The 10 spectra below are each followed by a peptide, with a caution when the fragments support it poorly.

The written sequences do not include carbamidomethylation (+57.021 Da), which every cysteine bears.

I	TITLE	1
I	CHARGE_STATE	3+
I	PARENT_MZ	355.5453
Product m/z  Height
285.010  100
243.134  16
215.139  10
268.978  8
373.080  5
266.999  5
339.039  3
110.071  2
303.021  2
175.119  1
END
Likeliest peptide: ELLHNVALR
P(correct): 0.90
Modifications: none | Error: +0.2 ppm | Bond coverage: 2 of 8
Labelled peaks: {"imm(H)": 110.071, "y1": 175.119, "a2": 215.139, "b2": 243.134}

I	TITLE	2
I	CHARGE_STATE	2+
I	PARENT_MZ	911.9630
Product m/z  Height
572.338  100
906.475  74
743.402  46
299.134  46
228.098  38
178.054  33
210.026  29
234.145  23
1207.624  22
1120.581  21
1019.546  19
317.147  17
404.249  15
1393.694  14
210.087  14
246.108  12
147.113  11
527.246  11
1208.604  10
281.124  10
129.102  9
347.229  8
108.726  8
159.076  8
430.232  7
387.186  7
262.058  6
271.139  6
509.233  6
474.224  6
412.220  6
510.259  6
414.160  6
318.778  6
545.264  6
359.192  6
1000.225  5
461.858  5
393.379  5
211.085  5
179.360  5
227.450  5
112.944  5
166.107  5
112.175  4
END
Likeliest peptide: ASSALDASTIYGNPAGLSK
P(correct): 0.99
Modifications: none | Error: +0.3 ppm | Bond coverage: 15 of 18
Labelled peaks: {"y1-H2O": 129.102, "y1": 147.113, "b2": 159.076, "b3-H2O": 228.098, "y2": 234.145, "b3": 246.108, "b4-H2O": 299.134, "b4": 317.147, "y3": 347.229, "int(SSAL)": 359.192, "int(SALD)": 387.186, "y4": 404.249, "b5-H2O": 412.220, "b5": 430.232, "b6-H2O": 527.246, "b6": 545.264, "y6": 572.338, "y8": 743.402, "y9": 906.475, "y10": 1019.546, "y11": 1120.581, "y12": 1207.624, "y14": 1393.694}

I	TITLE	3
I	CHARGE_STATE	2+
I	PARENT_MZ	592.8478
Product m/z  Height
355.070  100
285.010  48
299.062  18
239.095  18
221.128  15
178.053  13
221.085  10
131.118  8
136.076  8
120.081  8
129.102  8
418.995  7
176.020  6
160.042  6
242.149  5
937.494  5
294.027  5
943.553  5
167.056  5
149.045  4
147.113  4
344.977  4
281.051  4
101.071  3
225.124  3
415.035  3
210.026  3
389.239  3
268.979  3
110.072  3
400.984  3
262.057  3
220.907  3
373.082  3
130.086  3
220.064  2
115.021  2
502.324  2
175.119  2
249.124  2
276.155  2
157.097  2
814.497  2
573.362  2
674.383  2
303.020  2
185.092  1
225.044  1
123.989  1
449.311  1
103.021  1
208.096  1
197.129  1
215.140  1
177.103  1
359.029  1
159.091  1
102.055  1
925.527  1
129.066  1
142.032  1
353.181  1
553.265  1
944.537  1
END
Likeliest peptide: LQEQLALLEK
P(correct): 0.90
Modifications: none | Error: -0.2 ppm | Bond coverage: 7 of 9
Labelled peaks: {"imm(Q)": 101.071, "imm(E)": 102.055, "y1-H2O": 129.102, "y1-NH3": 130.086, "y1": 147.113, "b2-NH3": 225.124, "b2": 242.149, "y2": 276.155, "b3-H2O": 353.181, "y3": 389.239, "y4": 502.324, "y5": 573.362, "y7": 814.497, "y8-H2O": 925.527, "y8": 943.553}

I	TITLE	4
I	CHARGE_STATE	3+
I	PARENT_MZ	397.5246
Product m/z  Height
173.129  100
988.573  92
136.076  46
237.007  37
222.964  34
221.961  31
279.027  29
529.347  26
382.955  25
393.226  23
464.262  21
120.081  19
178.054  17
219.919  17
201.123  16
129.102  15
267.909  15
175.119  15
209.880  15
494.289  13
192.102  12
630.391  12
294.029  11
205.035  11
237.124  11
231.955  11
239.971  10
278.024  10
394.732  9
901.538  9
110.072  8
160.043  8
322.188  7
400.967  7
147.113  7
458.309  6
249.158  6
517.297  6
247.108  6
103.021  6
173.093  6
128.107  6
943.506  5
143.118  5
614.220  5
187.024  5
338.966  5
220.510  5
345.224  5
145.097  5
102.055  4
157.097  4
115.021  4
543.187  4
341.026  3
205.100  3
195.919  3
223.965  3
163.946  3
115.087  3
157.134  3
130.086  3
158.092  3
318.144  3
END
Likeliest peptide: M[+15.9949]EHEALAAFR
P(correct): 0.70
Lower-ranked matches: M[+15.9949]EHEAIAAFR - 0.15
Leucine and isoleucine cannot be told apart here.
Labelled peaks, taking the likeliest candidate: {"imm(E)": 102.055, "imm(H)": 110.072, "imm(F)": 120.081, "y1-NH3": 158.092, "y1": 175.119, "y2": 322.188, "y3": 393.226, "y4": 464.262, "b4": 543.187, "b5": 614.220}

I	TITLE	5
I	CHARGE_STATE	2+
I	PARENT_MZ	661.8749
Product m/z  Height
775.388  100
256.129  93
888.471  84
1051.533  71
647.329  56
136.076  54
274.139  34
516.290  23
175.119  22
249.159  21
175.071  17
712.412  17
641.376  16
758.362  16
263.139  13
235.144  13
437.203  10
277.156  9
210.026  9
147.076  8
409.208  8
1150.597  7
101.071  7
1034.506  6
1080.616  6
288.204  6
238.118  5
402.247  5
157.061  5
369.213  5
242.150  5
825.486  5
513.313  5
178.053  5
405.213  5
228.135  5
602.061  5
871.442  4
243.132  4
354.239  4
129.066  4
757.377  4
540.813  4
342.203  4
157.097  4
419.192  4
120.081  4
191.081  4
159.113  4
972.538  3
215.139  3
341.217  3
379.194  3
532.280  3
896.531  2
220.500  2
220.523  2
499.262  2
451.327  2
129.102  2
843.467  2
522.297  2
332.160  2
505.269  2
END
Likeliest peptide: LEPSALAGAPGIAR
P(correct): 0.90
Modifications: none | Error: -0.1 ppm | Bond coverage: 7 of 13
Labelled peaks: {"y1": 175.119, "a2": 215.139, "b2": 243.132, "b4-H2O": 409.208, "y5": 513.313, "y12++": 540.813, "y7": 641.376, "y8": 712.412, "y9": 825.486, "y10": 896.531, "y12": 1080.616}

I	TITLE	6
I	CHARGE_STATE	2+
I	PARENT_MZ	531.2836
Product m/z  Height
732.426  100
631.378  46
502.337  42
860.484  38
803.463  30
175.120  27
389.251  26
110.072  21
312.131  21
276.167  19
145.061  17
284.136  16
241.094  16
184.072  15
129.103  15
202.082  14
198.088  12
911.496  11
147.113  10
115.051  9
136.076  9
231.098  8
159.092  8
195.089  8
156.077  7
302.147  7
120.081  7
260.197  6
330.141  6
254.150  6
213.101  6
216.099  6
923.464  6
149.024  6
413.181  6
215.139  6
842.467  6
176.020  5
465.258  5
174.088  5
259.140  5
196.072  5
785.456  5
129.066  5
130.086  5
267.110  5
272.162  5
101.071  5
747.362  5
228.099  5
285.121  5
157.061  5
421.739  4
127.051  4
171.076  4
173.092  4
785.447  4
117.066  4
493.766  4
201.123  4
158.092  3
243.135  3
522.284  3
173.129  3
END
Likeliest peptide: GGSGATELLTR
P(correct): 0.99
Modifications: none | Error: +1.3 ppm | Bond coverage: 9 of 10
Labelled peaks: {"int(GA-CO)": 101.071, "b2": 115.051, "int(GS-CO)": 117.066, "int(GS-H2O)": 127.051, "int(GA)": 129.066, "int(GS)": 145.061, "y1-NH3": 158.092, "int(AT)": 173.092, "a3": 174.088, "y1": 175.120, "b3-H2O": 184.072, "int(SGA-H2O)": 198.088, "b3": 202.082, "int(LT)": 215.139, "int(SGA)": 216.099, "int(TE)": 231.098, "b4-H2O": 241.094, "int(EL)": 243.135, "y2-NH3": 259.140, "y2": 276.167, "a5": 302.147, "b5-H2O": 312.131, "b5": 330.141, "y3": 389.251, "b6-H2O": 413.181, "y8-H2O++": 421.739, "y9-H2O++": 465.258, "y10-H2O++": 493.766, "y4": 502.337, "precursor-H2O++": 522.284, "y5": 631.378, "y6": 732.426, "y7-H2O": 785.456, "y7": 803.463, "y8-H2O": 842.467, "y8": 860.484}

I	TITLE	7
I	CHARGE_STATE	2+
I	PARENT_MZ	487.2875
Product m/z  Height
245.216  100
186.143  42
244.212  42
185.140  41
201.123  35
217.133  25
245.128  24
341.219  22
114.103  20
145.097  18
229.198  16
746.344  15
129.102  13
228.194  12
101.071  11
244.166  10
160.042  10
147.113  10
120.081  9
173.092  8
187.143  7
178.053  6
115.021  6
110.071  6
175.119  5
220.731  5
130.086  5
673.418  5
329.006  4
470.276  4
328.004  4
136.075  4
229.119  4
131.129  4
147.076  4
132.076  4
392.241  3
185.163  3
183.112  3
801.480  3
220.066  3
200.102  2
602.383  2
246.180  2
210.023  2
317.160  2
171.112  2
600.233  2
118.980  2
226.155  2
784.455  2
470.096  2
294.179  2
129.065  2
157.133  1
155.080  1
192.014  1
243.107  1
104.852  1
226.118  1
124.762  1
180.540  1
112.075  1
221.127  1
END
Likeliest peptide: TAQATAALVK
P(correct): 0.90
Modifications: none | Error: +0.1 ppm | Bond coverage: 5 of 9
Labelled peaks: {"imm(Q)": 101.071, "y1-H2O": 129.102, "y1-NH3": 130.086, "a2": 145.097, "y1": 147.113, "b2-H2O": 155.080, "b2": 173.092, "y2": 246.180, "y8-H2O++": 392.241, "y6": 602.383, "y7": 673.418, "y8-NH3": 784.455, "y8": 801.480}

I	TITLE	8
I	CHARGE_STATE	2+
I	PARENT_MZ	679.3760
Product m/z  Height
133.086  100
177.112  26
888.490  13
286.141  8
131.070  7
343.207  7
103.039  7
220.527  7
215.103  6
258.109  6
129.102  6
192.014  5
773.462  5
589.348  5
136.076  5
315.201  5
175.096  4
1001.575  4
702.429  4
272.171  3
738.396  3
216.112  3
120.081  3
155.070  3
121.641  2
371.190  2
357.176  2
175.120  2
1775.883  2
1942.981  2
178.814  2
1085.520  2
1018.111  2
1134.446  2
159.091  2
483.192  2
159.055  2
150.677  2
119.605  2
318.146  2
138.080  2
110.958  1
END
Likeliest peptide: VDAALDALFVAPR
P(correct): 0.99
Modifications: none | Error: -2.0 ppm | Bond coverage: 10 of 12
Labelled peaks: {"imm(F)": 120.081, "y1": 175.120, "b2": 215.103, "int(DAA)": 258.109, "y2": 272.171, "b3": 286.141, "y3": 343.207, "b4": 357.176, "int(DAAL)": 371.190, "y5": 589.348, "y6": 702.429, "y7": 773.462, "y8": 888.490, "y9": 1001.575}

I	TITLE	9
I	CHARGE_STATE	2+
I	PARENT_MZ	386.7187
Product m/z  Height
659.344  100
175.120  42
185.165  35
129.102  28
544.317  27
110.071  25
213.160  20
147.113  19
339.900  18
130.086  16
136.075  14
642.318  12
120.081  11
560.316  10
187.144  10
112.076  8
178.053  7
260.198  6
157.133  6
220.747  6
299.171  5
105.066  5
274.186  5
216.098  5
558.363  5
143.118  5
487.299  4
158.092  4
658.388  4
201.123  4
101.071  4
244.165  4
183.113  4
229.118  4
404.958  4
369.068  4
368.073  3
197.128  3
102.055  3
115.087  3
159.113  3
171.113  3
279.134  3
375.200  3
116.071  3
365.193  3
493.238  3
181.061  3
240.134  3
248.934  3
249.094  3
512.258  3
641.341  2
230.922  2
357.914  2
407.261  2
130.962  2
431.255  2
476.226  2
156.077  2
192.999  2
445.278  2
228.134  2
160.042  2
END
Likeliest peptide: LDGNVVR
P(correct): 0.95
Modifications: none | Error: -1.4 ppm | Bond coverage: 5 of 6
Labelled peaks: {"y1-NH3": 158.092, "y1": 175.120, "a2": 201.123, "b2": 229.118, "y2": 274.186, "y4": 487.299, "y5": 544.317, "y6-H2O": 641.341, "y6-NH3": 642.318, "y6": 659.344}

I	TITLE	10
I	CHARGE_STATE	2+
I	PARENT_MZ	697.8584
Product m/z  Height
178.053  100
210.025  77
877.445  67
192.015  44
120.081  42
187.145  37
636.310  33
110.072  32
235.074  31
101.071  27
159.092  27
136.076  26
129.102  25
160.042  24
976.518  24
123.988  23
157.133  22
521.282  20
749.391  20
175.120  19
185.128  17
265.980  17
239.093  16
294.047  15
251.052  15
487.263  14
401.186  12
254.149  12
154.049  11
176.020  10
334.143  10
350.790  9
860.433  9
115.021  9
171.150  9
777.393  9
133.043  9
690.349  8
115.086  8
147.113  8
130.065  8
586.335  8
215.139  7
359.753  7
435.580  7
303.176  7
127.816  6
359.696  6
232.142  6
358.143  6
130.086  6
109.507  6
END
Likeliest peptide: ALSM[+15.9949]VQLDAFAGR
P(correct): 0.99
Modifications: oxidation on M4 | Error: -0.1 ppm | Bond coverage: 9 of 12
Labelled peaks: {"imm(Q)": 101.071, "imm(F)": 120.081, "a2": 157.133, "y1": 175.120, "b2": 185.128, "y2": 232.142, "b3-H2O": 254.149, "y3": 303.176, "int(SM[+15.9949]V)": 334.143, "b4-H2O": 401.186, "y5": 521.282, "y6": 636.310, "y7": 749.391, "y8-NH3": 860.433, "y8": 877.445, "y9": 976.518}

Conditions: Protein cleavage by trypsin. Analysis was carried out on Orbitrap Fusion. The software merged each recognised isotope cluster into one peak at charge 1.